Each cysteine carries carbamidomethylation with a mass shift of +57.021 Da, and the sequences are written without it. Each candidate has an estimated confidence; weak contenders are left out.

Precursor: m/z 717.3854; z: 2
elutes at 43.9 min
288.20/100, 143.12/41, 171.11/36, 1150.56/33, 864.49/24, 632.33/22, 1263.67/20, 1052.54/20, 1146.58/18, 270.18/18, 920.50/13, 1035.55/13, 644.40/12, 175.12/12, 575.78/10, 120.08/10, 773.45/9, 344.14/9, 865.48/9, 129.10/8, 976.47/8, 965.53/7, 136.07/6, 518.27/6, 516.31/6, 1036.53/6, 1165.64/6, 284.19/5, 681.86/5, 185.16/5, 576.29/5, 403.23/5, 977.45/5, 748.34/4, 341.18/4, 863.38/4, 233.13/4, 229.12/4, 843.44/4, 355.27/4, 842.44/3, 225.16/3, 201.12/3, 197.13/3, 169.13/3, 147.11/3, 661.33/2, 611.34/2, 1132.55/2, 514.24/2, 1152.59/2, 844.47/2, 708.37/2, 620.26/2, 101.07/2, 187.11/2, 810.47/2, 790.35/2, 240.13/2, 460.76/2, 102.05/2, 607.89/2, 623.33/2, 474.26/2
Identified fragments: y1 = 175.12, y2 = 288.20, y3 = 403.23, y4 = 516.31, y5 = 644.40, y6 = 773.45, y7 = 920.50, y7^2 = 460.76, y8 = 1035.55, y8^2 = 518.27, y9 = 1150.56, y9^2 = 575.78, y10 = 1263.67, y10^2 = 632.33, y11^2 = 681.86, b2 = 171.11, b3 = 284.19, b5 = 514.24, b6 = 661.33, b7 = 790.35, b10 = 1146.58, y9-18 = 1132.55, y10-18^2 = 623.33, a2 = 143.12, parent-18^2 = 708.37, internal ID-28 = 201.12, internal ID = 229.12, internal IDD = 344.14, imm(E) = 102.05, imm(F) = 120.08
Match: AVIDDFEKLDIR
Confidence in the match: high, 99%
Elemental formula: C64H104N16O21; Monoisotopic mass: 1432.7562 Da; Precursor mass error: +0.0 ppm; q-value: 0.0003; Protein's organism: Bacillus subtilis; Neutral mass: 1432.756 Da

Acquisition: The sample was prepared from Bacillus subtilis. The sample: strain: NCIB3610. The sample was digested using trypsin. The instrument used was Q Exactive.